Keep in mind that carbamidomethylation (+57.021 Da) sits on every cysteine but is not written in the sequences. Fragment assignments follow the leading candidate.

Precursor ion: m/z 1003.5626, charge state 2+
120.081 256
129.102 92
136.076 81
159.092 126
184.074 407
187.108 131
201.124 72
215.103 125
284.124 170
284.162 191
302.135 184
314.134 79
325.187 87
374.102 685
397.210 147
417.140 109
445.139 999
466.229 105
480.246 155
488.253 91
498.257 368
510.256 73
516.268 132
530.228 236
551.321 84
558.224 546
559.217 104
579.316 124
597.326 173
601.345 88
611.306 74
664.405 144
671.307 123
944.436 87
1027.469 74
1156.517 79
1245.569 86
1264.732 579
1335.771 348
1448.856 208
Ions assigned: 551.321 = y4, 664.405 = y5 +L, 1264.732 = y10, 1335.771 = y11 +A, 1448.856 = y12 +L, 129.102 = y1-H2O, 136.076 = immonium Y
Top candidate: QNMALLAPNIYILQYLK
How sure: 0.70
Other candidates: none of these, probability 0.30

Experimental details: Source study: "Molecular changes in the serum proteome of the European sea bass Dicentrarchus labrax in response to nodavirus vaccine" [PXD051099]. The sample was prepared from Dicentrarchus labrax. Recorded for this sample: material: blood serum. Digested with trypsin. Acquisition instrument: Orbitrap Exploris 480.